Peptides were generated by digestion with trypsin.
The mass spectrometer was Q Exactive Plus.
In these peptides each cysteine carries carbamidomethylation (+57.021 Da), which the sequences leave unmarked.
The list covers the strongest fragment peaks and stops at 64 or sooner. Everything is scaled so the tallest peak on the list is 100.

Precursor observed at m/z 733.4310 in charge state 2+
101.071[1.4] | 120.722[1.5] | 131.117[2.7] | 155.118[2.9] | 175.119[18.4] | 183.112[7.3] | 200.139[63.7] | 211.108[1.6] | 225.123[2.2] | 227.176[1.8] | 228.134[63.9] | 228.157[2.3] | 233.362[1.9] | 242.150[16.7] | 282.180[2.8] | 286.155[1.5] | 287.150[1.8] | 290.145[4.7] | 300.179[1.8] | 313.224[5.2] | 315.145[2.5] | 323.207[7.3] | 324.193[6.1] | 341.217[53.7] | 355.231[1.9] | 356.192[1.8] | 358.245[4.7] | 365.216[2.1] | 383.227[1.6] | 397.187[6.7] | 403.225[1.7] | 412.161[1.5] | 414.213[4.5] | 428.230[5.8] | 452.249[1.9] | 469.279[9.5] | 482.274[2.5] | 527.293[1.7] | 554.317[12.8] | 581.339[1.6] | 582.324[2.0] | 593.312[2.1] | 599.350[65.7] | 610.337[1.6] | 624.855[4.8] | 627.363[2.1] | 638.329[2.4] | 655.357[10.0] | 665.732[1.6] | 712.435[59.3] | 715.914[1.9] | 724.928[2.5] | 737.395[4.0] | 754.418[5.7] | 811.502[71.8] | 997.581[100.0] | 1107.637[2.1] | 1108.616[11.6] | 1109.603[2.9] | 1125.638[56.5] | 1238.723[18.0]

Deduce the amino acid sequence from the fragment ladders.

The precursor at m/z 733.4310 with charge 2+ has a neutral mass of 1464.847 Da.

y ions: C-terminus first, starting mass water plus a proton (19.018):
y1 175.119: +156.101 = R
y2 290.145: +115.026 = D
y3 403.225: +113.080 = L/I
y5 599.350: +196.125 = a gap (could be P + V, in either order)
y6 712.435: +113.085 = L/I
y7 811.502: +99.067 = V
y8 997.581: +186.079 = W
y9 1125.638: +128.057 = Q
y10 1238.723: +113.085 = L/I
How far from the last y ion to MH+? 227.13 = a gap (could be A + R, or L/I + N, or Q + V, in either order)

For the b series, read from the N-terminus and start from a proton (1.007):
b2 228.134: +227.127 = a gap (could be A + R, or L/I + N, or Q + V, in either order)
b3 341.217: +113.083 = L/I
b4 469.279: +128.062 = Q
b5 655.357: +186.078 = W
b6 754.418: +99.061 = V

Combined: [227.127 Da]LQWVL[196.125 Da]LDR. These steps give only the mass of each gap. Leu and Ile weigh the same, so both are written L.

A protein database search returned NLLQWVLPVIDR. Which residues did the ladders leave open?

NL accounts for the 227.127 gap (calc. 227.127).
PV accounts for the 196.125 gap (calc. 196.121).
The peptide's calculated mass is 1464.845 Da.

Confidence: 0.99
Annotated peaks:
  997.581 y8
  811.502 y7
  599.350 y5
  228.134 b2
  200.139 a2
  712.435 y6
  1125.638 y9
  341.217 b3
  175.119 y1
  1238.723 y10
  242.150 internal-LQ
  554.317 y9-H2O^2
  1108.616 y9-NH3
  655.357 b5
  469.279 b4
  323.207 b3-H2O
  324.193 b3-NH3
  428.230 internal-LQW
  754.418 b6
  313.224 a3
  290.145 y2
  414.213 internal-QWV
  737.395 b6-NH3
  315.145 internal-QW
  638.329 b5-NH3
  1107.637 y9-H2O
  627.363 a5
  582.324 y5-NH3
  355.231 internal-LLQ
  452.249 b4-NH3
  227.176 internal-LL
  287.150 internal-QW-CO
  527.293 internal-LQWV
  403.225 y3
  211.108 b2-NH3
  581.339 y5-H2O
  286.155 internal-WV
  101.071 Q immonium